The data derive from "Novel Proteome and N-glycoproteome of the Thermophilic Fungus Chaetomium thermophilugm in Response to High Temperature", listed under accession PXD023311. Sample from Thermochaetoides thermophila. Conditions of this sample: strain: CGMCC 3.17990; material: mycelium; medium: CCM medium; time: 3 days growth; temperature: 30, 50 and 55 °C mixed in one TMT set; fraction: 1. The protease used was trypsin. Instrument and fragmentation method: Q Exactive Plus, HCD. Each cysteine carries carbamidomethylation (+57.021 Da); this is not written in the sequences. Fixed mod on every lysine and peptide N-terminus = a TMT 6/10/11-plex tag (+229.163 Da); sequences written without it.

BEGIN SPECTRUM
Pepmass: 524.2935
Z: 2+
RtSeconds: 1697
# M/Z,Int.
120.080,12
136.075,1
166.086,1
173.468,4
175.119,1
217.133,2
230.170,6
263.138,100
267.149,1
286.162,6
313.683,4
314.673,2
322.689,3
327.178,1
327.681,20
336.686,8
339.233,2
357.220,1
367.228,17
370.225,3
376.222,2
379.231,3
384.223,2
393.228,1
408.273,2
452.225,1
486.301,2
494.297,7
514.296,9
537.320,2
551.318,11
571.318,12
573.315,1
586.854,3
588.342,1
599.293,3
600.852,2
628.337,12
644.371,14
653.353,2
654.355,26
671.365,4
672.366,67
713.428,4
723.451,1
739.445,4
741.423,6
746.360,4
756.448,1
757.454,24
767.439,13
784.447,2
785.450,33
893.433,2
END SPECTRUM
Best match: HFGTLPF (99%)
Monoisotopic mass: 1046.5752 Da; Bonds covered: 6 of 6; Organism: Chaetomium thermophilum; Measured neutral mass: 1046.572 Da; Specificity: one end was not made by the enzyme; Residues whose order the peaks leave open: none
Identified fragments: imm F 120.08, y1 166.09, intact tag 230.17, y2 263.14, b4-H2O^2 327.68, b4^2 336.69, a1 339.23, b1 367.23, y3 376.22, b5-H2O^2 384.22, b5^2 393.23, a2 486.30, b2 514.30, b3 571.32, a4 644.37, b4-H2O 654.36, b4 672.37, a5 757.45, b5-H2O 767.44, b5 785.45